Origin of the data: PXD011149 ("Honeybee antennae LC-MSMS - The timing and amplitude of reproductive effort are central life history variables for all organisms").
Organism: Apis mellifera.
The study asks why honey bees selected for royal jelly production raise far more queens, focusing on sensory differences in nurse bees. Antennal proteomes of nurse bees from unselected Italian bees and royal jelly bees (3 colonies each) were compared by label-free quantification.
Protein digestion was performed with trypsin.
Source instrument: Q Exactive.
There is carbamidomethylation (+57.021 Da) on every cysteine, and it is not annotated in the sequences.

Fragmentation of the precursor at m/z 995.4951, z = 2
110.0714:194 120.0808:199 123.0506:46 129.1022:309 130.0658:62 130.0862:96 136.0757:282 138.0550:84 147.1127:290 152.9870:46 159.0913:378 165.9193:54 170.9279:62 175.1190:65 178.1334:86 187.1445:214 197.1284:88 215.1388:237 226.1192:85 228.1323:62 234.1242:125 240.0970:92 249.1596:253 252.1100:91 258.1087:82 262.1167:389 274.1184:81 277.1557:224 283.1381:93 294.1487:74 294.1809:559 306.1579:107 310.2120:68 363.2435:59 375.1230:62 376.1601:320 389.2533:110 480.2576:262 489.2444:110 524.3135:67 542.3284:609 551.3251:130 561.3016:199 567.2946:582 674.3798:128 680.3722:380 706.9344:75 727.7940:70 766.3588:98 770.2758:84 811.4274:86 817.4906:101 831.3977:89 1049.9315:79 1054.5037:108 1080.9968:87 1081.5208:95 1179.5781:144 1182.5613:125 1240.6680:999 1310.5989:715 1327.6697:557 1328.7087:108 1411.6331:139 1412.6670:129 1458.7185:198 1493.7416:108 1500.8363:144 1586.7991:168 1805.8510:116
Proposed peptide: ITLNHTMNEQQISWFK (confidence 0.99)
PTMs: none | Precursor mass error: -1.1 ppm | Matched intensity: 42% | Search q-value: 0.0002 | Protein: Aconitate hydratase, mitochondrial (408446, A0A7M7R2P2) | Measured neutral mass: 1988.976 Da | Residues the ladder does not order: I1-T2, L3-T6, N8-E9
Assigned peaks:
  110.0714 Imm-H
  120.0808 Imm-F
  129.1022 y1-H2O
  130.0862 y1-NH3
  147.1127 y1
  159.0913 Imm-W
  187.1445 a2
  197.1284 b2-H2O
  215.1388 b2
  277.1557 y2-NH3
  294.1809 y2
  310.2120 b3-H2O
  480.2576 y3
  567.2946 y4
  680.3722 b6
  766.3588 y12-NH3^2
  811.4274 b7
  1054.5037 b9
  1179.5781 y9
  1182.5613 b10
  1310.5989 b11
Probable co-eluting peptide: NFNILDKNNVFKPQGIK, charge 2, m/z 995.05; its peaks: b2 262.1167, b3 376.1601, b4 489.2444, y5 542.3284, y7 817.4906